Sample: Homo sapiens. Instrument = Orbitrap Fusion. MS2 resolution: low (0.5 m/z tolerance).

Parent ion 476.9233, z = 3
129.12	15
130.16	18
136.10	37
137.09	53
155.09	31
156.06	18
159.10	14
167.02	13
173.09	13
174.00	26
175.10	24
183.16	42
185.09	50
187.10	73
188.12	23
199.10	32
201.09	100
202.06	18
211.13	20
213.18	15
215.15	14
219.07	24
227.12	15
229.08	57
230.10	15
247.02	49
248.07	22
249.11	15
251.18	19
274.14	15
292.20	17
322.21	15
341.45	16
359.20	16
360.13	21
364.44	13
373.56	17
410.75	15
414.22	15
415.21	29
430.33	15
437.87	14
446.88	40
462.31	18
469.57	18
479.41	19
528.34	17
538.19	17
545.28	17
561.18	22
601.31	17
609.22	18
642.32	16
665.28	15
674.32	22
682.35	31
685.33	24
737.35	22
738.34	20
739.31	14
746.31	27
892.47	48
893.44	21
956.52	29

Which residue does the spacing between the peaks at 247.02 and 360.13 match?
Gap: 113.11 | Match: leucine or isoleucine (L/I) | Residue mass: 113.08

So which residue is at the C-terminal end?
Residue: lysine (K).

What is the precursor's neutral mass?
1427.748 Da = 3 × (m/z − 1.00728).

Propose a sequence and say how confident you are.
MDLLPLHM(ox)GLHK(+8) (99%)

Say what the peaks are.
155.09 y1; 292.20 y2; 462.31 y4; 609.22 y5; 746.31 y6; 373.56 y6²⁺; 430.33 y7²⁺; 956.52 y8; 247.02 b2; 360.13 b3; 410.75 b7²⁺; 137.09 y1-H2O; 274.14 y2-H2O; 229.08 b2-H2O; 219.07 a2

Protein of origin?
Protein-glutamine gamma-glutamyltransferase 2 (TGM2, P21980), residues 652 to 663.

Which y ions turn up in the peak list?
y1, y2, y4, y5, y6, y7 and y8.